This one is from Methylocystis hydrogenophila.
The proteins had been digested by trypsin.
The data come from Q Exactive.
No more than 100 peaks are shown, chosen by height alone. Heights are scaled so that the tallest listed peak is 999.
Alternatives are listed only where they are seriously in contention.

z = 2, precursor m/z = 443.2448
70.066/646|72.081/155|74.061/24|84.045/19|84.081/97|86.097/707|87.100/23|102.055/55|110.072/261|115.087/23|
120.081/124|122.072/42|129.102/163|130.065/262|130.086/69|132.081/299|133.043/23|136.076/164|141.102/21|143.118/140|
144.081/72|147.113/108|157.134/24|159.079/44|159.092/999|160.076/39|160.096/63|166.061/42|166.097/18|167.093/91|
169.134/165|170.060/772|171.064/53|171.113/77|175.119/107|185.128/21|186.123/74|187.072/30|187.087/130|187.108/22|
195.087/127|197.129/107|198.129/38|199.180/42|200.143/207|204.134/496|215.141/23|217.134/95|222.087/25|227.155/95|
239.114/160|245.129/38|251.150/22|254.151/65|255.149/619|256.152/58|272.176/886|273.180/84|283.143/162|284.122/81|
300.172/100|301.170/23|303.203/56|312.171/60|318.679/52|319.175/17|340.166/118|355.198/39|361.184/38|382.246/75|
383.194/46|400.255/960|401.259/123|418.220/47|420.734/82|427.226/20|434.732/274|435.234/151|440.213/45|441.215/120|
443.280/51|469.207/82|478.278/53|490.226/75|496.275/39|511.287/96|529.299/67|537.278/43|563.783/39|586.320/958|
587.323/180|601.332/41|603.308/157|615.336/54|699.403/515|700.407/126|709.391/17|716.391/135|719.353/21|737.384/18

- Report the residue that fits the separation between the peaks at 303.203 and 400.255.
  It works out to 97.052, which fits proline (P) (residue mass 97.053).

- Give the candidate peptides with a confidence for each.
  WLGEPVGK
Probability correct: 99%

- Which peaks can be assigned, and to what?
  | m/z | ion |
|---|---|
| 70.066 | immonium P |
| 72.081 | immonium V |
| 84.045 | immonium E-H2O |
| 84.081 | immonium K-NH3 |
| 86.097 | immonium L/I |
| 87.100 | immonium L/I iso1 |
| 102.055 | immonium E |
| 129.102 | y1-H2O |
| 130.086 | y1-NH3 |
| 143.118 | int(LG-CO) |
| 147.113 | y1 |
| 159.092 | immonium W |
| 160.096 | immonium W iso1 |
| 169.134 | int(PV-CO) |
| 171.113 | int(LG) |
| 186.123 | y2-H2O |
| 187.072 | int(GE) |
| 187.108 | y2-NH3 |
| 197.129 | int(PV) |
| 204.134 | y2 |
| 254.151 | int(PVG) |
| 272.176 | a2 |
| 273.180 | a2 iso1 |
| 284.122 | int(GEP) |
| 300.172 | b2 |
| 303.203 | y3 |
| 382.246 | y4-H2O |
| 383.194 | int(GEPV) |
| 400.255 | y4 |
| 401.259 | y4 iso1 |
| 434.732 | p-NH3²⁺ |
| 435.234 | p-NH3²⁺ iso1 |
| 511.287 | y5-H2O |
| 529.299 | y5 |
| 586.320 | y6 |
| 587.323 | y6 iso1 |
| 699.403 | y7 |
| 700.407 | y7 iso1 |